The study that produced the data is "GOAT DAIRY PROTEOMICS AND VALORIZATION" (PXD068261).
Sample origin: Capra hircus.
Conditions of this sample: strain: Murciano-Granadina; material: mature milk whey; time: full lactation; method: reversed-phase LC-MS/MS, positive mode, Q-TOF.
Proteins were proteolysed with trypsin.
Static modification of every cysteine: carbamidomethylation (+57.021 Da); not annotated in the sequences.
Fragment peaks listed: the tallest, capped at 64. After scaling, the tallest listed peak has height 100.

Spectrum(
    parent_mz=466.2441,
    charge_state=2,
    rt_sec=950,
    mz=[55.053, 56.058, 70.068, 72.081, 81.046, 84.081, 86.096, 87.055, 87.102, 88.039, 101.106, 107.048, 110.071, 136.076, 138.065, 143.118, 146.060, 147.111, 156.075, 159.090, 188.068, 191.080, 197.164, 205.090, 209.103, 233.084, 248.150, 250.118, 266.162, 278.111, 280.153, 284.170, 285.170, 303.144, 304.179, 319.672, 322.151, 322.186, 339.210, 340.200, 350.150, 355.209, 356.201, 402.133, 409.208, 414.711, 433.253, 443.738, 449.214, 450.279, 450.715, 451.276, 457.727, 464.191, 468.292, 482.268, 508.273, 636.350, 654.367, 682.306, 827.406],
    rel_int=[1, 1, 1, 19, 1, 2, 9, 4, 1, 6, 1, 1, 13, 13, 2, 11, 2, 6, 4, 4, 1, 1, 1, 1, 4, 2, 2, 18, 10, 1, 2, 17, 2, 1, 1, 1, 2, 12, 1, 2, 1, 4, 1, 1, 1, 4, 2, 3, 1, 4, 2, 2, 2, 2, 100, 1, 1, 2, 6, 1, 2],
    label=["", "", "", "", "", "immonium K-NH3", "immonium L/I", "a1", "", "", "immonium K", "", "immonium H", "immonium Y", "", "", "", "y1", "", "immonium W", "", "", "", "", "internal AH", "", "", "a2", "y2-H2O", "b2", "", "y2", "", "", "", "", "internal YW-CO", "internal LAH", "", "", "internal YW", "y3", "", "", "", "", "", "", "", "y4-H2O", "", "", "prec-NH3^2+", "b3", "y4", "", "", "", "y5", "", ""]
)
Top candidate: NYWLAHK
Conf.: 95%
Close rivals: none in contention
Calculated monoisotopic mass: 930.4712 Da | Error: +2.6 ppm | Explained intensity: 71% | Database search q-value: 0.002